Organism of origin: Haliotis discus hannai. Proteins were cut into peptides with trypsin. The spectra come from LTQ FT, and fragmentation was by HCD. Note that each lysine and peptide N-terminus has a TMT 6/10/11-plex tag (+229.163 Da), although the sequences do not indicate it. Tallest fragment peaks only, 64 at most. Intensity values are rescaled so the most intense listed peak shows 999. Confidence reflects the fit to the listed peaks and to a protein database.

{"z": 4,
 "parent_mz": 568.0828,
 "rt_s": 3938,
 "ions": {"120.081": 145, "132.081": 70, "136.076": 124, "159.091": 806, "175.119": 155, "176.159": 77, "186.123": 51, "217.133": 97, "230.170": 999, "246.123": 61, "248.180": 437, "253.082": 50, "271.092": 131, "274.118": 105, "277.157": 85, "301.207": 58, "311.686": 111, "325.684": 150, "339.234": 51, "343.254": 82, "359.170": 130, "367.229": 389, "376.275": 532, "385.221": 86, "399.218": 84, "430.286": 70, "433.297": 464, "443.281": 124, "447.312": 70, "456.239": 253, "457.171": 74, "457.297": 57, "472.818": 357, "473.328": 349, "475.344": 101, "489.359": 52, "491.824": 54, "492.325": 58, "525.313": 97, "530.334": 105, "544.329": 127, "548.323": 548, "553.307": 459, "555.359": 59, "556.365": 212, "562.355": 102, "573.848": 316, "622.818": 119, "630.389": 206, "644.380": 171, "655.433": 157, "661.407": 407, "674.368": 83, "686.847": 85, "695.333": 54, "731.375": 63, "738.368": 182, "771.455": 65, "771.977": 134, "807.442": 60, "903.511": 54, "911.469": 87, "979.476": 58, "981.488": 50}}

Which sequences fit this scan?
HWPFNVLSDGGKPK
How sure: confident
Could also be: nothing close

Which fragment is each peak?
Imm-F 120.081, Imm-W 159.091, whole tag 230.170, b(2)++ 277.157, b(3)++ 325.684, a(1) 339.234, PFN internal 359.170, b(1) 367.229, y(1) 376.275, b(4)++ 399.218, b(5)++ 456.239, y(5)++ 472.818, y(2) 473.328, a(2) 525.313, y(6)++ 530.334, b(2) 553.307, y(7)++ 573.848, y(8)++ 630.389, b(5) 911.469

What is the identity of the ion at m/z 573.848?
For m/z 573.848, the assignment is y(7)++: the last 7 residues (SDGGKPK), charge 2+.

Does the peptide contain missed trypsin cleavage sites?
No.

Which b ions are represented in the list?
b1, b2, b3, b4 and b5.

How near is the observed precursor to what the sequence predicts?
Computed m/z 568.0820, giving +1.5 ppm error.